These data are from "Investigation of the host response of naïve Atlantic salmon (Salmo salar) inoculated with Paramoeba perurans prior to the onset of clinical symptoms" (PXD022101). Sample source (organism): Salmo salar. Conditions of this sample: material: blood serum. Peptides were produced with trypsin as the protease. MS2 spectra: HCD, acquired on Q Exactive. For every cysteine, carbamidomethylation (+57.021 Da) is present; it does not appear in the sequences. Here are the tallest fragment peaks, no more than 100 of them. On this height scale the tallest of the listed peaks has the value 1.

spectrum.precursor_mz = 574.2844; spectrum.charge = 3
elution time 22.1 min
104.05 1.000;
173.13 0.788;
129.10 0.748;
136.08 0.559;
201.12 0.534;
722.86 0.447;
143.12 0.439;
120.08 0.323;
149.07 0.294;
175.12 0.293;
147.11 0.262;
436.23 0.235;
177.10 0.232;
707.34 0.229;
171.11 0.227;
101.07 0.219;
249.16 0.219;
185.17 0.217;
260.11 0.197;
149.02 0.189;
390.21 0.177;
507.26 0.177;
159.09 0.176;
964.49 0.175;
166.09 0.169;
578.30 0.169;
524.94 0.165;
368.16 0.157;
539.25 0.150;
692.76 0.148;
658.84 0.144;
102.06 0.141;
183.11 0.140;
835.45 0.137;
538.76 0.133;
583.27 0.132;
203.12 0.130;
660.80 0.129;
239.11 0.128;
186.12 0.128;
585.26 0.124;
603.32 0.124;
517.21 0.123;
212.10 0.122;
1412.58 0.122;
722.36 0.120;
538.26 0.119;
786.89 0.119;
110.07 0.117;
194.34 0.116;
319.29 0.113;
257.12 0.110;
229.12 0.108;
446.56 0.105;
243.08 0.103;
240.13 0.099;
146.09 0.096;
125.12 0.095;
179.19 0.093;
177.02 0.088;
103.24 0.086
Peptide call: MQQQLQEKEAAFNR
Conf.: high, 99%
Modifications: none | Calculated mass: 1719.8363 Da | Precursor mass error: -2.8 ppm | Share of listed intensity explained: 36%
Matched peaks: 101.07 (immonium Q); 102.06 (immonium E); 104.05 (immonium M); 120.08 (immonium F); 175.12 (y1); 243.08 (b2-NH3); 260.11 (b2); 436.23 (y3); 507.26 (y4); 538.26 (y9-NH3 2+); 538.76 (y9-NH3 2+ M+1); 578.30 (y5); 603.32 (y10 2+); 658.84 (y11-NH3 2+); 707.34 (y6); 722.36 (y12-H2O 2+); 722.86 (y12-NH3 2+); 786.89 (y13-NH3 2+); 835.45 (y7); 964.49 (y8)